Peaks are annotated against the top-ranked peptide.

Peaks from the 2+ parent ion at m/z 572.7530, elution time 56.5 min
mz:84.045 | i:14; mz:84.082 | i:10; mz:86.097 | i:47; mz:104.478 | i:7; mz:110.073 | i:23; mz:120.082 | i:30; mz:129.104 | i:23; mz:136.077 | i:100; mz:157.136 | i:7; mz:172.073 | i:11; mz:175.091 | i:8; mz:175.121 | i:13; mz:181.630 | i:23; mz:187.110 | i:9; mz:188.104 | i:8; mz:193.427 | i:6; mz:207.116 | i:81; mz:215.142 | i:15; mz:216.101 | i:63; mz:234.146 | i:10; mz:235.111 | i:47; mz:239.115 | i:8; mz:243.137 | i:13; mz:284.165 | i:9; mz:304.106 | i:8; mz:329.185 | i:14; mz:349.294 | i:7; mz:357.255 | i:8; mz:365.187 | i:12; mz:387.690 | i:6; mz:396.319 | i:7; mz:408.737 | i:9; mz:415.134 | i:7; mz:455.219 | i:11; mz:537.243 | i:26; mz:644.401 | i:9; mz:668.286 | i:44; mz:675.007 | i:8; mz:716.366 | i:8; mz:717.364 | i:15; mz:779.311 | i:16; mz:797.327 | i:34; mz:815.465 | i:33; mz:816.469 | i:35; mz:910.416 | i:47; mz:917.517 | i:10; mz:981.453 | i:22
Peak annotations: 136.077: imm Y, 207.116: a2, 235.111: b2, 86.097: imm L/I, 910.416: y8, 668.286: y6, 797.327: y7, 537.243: y5, 129.104: y1-H2O, 981.453: y9, 779.311: y7-H2O, 215.142: int. LE-CO, 84.045: imm E-H2O, 243.137: int. LE, 365.187: y3, 234.146: y2, 84.082: imm K-NH3
Best candidate: YALEMGDMSK
Match probability: 0.99
Alternative assignments: nothing close
Mods: none; Chemical formula: C48H77N11O17S2; Precursor mass error: -2.3 ppm; Matched intensity: 57%; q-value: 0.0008

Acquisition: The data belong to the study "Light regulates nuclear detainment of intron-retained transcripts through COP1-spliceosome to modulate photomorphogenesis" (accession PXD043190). The sample derives from Arabidopsis thaliana. The sample: genotype: DCS3 overexpression (HA tag); treatment: immunoprecipitation bait DCS3 (HA tag). Enzyme used for proteolysis: trypsin. MS/MS on Orbitrap Fusion, fragmentation by HCD.